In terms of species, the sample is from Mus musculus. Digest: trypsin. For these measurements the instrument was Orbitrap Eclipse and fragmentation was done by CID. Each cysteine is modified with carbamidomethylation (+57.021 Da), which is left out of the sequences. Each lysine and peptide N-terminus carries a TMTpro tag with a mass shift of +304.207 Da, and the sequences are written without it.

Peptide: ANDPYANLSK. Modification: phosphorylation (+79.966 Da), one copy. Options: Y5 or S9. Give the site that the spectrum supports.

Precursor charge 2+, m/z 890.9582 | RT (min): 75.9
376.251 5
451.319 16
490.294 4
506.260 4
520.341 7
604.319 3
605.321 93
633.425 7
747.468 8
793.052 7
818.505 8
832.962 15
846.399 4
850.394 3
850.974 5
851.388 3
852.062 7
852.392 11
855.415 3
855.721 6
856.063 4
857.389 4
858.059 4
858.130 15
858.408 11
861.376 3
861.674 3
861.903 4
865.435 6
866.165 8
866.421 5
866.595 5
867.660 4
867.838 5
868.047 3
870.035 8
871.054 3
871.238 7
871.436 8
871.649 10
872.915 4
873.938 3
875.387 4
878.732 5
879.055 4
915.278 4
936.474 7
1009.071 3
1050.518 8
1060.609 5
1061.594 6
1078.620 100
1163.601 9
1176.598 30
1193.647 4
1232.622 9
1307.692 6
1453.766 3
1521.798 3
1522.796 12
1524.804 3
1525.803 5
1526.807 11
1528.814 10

The peptide is ANDPYANLS(ph)K, with the modification on S9. Checked against b6 at 936.474, b7 at 1050.518 and b8 at 1163.601: S9 fits, no fit for Y5.

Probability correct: 0.99
Ions assigned:
376.251 → b1
451.319 → y1
490.294 → b2
520.341 → y2-98
605.321 → b3
633.425 → y3-98
747.468 → y4-98
818.505 → y5-98
865.435 → b5
936.474 → b6
1050.518 → b7
1078.620 → y7-98
1163.601 → b8
1176.598 → y7
1193.647 → y8-98
1232.622 → b9-98
1307.692 → y9-98